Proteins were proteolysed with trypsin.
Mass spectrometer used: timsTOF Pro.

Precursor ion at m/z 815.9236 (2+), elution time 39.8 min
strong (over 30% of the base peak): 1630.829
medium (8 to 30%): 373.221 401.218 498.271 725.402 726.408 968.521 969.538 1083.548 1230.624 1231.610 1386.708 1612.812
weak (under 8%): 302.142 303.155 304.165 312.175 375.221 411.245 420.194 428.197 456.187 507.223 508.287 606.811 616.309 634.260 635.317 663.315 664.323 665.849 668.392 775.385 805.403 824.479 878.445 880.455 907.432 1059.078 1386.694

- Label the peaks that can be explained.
  304.17 = int(GVF) | 312.18 = y2 | 401.22 = b4 | 411.25 = y3 | 498.27 = y4 | 606.81 = y12-H2O^2 | 635.32 = a6 | 663.32 = b6 | 668.39 = y6 | 725.40 = y7 | 824.48 = y8 | 968.52 = y10 | 1083.55 = y11 | 1230.62 = y12 | 1386.71 = y14 | 1630.83 = p

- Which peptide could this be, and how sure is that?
  1. MIGVFDSGVGGLSVHR (confidence 99%)

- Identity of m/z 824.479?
  m/z 824.479 is assigned as y8, that is, the last 8 residues (VGGLSVHR), charge 1+.

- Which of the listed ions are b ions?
  b4 and b6.

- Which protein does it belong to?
  Glutamate racemase (murI, A0A0H3CCL4), residues 1 to 16.

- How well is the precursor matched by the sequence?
  Theoretical m/z = 815.9221, thus error = +1.8 ppm.